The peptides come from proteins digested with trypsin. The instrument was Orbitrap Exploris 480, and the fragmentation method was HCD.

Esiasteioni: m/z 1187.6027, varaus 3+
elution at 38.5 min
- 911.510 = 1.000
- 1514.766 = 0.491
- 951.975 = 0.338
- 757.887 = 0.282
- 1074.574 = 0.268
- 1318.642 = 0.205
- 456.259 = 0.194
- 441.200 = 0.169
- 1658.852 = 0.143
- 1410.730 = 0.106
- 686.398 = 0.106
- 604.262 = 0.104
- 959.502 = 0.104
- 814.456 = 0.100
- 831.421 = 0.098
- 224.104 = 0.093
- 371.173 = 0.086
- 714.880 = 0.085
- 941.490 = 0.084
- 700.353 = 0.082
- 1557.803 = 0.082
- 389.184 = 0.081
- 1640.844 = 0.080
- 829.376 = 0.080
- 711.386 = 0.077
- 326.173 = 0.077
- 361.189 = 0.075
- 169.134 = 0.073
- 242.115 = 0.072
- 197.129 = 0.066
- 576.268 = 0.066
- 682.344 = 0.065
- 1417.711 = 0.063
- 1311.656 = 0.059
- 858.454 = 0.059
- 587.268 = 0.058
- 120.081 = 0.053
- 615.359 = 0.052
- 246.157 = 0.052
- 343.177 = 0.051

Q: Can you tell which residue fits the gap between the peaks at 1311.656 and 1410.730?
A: Difference 99.074, in line with valine (V) (residue mass 99.068).

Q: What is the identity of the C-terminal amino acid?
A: That is arginine (R).

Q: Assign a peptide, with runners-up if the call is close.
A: VAETEGIPIHTYVFTPGSFPVEDYPGAAQQIAR, 0.99

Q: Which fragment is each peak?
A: 246.157 (y2), 615.359 (y5), 686.398 (y6), 814.456 (y8), 911.510 (y9), 456.259 (y9^2), 1074.574 (y10), 1318.642 (y12), 1417.711 (y13), 1514.766 (y14), 757.887 (y14^2), 831.421 (y15^2), 951.975 (y18^2), 587.268 (b6), 700.353 (b7), 1311.656 (b12), 1410.730 (b13), 1557.803 (b14), 1658.852 (b15), 682.344 (b7-18), 1640.844 (b15-18), 169.134 (internal PV-28), 197.129 (internal PV), 224.104 (internal PGS-18), 242.115 (internal PGS), 326.173 (internal PVE), 389.184 (internal PGSF), 441.200 (internal PVED), 604.262 (internal PVEDY), 711.386 (internal PIHTYV), 120.081 (imm. F)

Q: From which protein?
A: Acetyl-coenzyme A carboxylase carboxyl transferase subunits beta/alpha (DVU_2225, Q729X2, Nitratidesulfovibrio vulgaris), residues 168 to 200.